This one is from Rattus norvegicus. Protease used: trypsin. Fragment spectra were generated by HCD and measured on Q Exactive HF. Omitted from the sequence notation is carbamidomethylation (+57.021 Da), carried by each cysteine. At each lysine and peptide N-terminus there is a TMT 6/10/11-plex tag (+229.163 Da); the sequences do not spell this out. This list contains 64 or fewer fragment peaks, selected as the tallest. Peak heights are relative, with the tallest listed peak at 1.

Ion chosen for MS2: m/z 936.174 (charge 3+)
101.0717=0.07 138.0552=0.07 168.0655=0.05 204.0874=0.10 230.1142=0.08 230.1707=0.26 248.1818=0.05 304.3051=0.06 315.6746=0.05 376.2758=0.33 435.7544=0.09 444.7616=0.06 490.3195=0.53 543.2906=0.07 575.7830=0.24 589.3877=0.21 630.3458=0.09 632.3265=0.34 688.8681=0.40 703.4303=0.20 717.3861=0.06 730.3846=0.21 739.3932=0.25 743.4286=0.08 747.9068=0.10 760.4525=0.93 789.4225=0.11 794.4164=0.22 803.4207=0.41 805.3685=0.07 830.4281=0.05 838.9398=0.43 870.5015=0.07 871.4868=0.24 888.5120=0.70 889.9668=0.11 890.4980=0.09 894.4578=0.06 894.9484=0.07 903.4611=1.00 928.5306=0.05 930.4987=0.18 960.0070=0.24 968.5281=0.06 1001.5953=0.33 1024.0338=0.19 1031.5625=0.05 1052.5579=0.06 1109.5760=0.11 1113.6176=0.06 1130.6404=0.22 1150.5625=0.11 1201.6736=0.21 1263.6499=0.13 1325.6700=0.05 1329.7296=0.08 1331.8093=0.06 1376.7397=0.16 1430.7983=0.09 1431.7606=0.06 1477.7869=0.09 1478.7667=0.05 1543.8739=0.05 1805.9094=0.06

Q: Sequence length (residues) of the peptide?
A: Length: 20 residues.

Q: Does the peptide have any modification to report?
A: No.

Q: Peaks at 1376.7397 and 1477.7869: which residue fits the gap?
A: The residue mass of threonine (T) is 101.0477, which matches the gap of 101.0472.

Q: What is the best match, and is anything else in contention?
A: ERDVYEELLTQAEIQGNVNK
Assignment confidence: 95%

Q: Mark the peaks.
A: b13++ at 903.4611, y5 at 760.4525, y6 at 888.5120, y2 at 490.3195, b12++ at 838.9398, b11++ at 803.4207, b9++ at 688.8681, b8++ at 632.3265, y1 at 376.2758, y7 at 1001.5953, cleaved tag at 230.1707, b10++ at 739.3932, b14++ at 960.0070, y6-NH3 at 871.4868, b7++ at 575.7830, y8 at 1130.6404, b11-H2O++ at 794.4164, y3 at 589.3877, y9 at 1201.6736, b10-H2O++ at 730.3846, y4 at 703.4303, b15++ at 1024.0338, precursor-NH3+++ at 930.4987, b9 at 1376.7397, b8 at 1263.6499, b7 at 1150.5625, b17++ at 1109.5760, b3 at 630.3458, b10 at 1477.7869, y11 at 1430.7983, internal TQ at 230.1142, y10 at 1329.7296, y5-NH3 at 743.4286, b13-NH3++ at 894.9484, Q immonium at 101.0717, b13 at 1805.9094, y6++ at 444.7616, y8-NH3 at 1113.6176, b13-H2O++ at 894.4578, b12-NH3++ at 830.4281, b3++ at 315.6746, y12 at 1543.8739